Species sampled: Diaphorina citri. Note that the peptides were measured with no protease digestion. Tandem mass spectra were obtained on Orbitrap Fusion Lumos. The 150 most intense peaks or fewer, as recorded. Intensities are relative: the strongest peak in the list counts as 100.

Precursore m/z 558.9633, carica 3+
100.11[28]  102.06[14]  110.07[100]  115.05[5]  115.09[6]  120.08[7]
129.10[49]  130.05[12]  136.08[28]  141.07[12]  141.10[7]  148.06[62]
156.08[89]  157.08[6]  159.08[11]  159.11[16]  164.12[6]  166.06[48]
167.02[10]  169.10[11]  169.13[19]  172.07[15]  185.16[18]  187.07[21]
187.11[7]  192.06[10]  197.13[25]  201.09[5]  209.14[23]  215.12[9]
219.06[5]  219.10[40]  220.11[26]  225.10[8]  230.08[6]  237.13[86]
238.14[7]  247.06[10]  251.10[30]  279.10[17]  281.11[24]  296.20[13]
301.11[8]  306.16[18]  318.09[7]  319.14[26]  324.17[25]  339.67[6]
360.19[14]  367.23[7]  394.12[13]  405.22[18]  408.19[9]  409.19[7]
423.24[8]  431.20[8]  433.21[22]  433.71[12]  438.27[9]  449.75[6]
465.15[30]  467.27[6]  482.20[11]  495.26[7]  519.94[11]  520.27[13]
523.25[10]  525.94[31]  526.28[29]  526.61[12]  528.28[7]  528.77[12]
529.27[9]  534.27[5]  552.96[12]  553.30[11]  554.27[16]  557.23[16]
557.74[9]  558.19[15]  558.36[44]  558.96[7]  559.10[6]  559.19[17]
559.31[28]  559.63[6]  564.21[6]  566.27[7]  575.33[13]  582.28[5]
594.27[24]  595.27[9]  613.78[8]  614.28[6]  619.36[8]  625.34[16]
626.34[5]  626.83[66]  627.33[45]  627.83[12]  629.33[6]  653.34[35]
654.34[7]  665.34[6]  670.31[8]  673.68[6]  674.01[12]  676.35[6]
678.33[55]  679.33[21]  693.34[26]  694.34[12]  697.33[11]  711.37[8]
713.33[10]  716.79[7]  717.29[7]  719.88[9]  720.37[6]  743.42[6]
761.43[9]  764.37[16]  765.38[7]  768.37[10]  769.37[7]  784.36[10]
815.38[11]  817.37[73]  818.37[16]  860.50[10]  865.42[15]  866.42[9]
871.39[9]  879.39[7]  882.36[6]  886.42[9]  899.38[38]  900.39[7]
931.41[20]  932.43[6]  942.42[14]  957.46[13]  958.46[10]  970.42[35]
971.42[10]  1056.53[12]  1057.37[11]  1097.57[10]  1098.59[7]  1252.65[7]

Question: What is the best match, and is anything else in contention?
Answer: VHSVPVVAAHPVYYH
Reliability: almost certain
Next best: none in contention

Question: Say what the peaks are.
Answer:
mz,ion
110.07,H immonium
156.08,y1
237.13,b2
626.83,y11++
678.33,y5
627.33,y11++ isotope
525.94,y14+++
526.28,y14+++ isotope
136.08,Y immonium
319.14,y2
324.17,b3
209.14,a2
679.33,y5 isotope
306.16,b3-H2O
405.22,b4-H2O
360.19,internal PVY
296.20,internal VPV
575.33,internal PVVAAH
957.46,y8
552.96,parent-H2O+++
528.77,y9++
1056.53,y9
627.83,y11++ 2nd isotope
526.61,y14+++ 2nd isotope
482.20,y3
553.30,parent-H2O+++ isotope
815.38,y6
958.46,y8 isotope
860.50,b9
523.25,internal PVYY
719.88,y13++
886.42,y7
408.19,y6++
438.27,internal PVVAA
529.27,y9++ isotope
423.24,b4
619.36,b6
238.14,b2 isotope
1252.65,y11
558.96,parent+++
367.23,internal PVVA
339.67,y5++
676.35,y12++
157.08,y1 isotope